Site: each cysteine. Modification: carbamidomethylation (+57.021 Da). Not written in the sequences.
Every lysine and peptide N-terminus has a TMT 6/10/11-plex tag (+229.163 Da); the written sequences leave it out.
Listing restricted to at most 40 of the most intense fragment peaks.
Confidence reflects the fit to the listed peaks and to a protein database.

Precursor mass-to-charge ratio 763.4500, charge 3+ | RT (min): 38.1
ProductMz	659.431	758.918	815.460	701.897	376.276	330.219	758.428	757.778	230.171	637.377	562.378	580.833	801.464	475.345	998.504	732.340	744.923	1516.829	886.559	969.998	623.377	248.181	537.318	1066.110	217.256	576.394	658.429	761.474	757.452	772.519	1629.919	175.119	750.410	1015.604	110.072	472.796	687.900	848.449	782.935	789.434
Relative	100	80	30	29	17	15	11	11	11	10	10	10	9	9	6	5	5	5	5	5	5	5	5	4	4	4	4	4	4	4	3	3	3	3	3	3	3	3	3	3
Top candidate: VKEEESLENIPSVK (0.99)
Elemental formula: C93[13C]12H177N20[15N]3O32 | Monoisotopic mass: 2287.3244 Da | Bond coverage: 10 of 13 | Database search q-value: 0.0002
Peak annotations: 230.171 is whole tag, 330.219 is y4 2+, 376.276 is y1, 472.796 is b4 2+, 475.345 is y2, 537.318 is b5 2+, 562.378 is y3, 580.833 is b6 2+, 637.377 is b7 2+, 659.431 is y4, 701.897 is b8 2+, 750.410 is b9-NH3 2+, 757.452 is prec-H2O 3+, 757.778 is prec-NH3 3+, 758.918 is b9 2+, 772.519 is y5, 815.460 is b10 2+, 886.559 is y6, 1015.604 is y7, 1516.829 is b9, 1629.919 is b10

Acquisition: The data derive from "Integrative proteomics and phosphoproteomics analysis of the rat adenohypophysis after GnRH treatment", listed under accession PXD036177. Sample from Rattus norvegicus. Sample conditions: material: adenohypophysis; multiplexed conditions: negative control and GnRH (gonadorelin) treated. Enzyme used for proteolysis: trypsin. Note that the data were acquired on Q Exactive HF with HCD fragmentation.